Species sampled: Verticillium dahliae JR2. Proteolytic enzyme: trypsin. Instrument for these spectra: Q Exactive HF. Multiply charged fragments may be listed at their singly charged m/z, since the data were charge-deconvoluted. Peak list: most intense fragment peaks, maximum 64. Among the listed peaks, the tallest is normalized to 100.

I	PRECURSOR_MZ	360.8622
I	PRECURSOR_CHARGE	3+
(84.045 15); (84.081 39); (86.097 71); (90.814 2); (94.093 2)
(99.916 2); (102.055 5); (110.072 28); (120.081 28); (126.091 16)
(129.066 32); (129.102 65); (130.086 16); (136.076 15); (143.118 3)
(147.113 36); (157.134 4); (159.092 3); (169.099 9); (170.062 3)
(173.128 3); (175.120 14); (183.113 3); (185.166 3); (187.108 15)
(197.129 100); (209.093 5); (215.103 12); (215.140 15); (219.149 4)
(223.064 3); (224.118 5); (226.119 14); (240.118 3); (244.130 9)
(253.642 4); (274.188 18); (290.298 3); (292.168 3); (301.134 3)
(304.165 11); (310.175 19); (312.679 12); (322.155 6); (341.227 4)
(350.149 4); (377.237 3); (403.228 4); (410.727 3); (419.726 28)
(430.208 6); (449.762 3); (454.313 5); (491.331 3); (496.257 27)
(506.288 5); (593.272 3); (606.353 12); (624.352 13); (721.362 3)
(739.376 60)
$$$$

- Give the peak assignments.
  147.113 y1
310.175 y2
496.257 y3
624.352 y4
312.679 y4^2+
739.376 y5
419.726 y6^2+
129.102 y1-H2O
130.086 y1-NH3
292.168 y2-H2O
240.118 y3-NH3^2+
304.165 y4-NH3^2+
721.362 y5-H2O
410.727 y6-H2O^2+
102.055 a1
215.140 a2
430.208 int DKW
593.272 int DKWY
84.045 imm(E-H2O)
84.081 imm(K-NH3)
86.097 imm(L/I)
136.076 imm(Y)
159.092 imm(W)

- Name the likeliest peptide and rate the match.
  EIVDKWYK
Probability: 0.99

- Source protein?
  Cystathionine beta-synthase (BJF96_g3235, A0A444RSI8), residues 258 to 265.

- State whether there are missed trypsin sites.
  1 left uncut: after K5.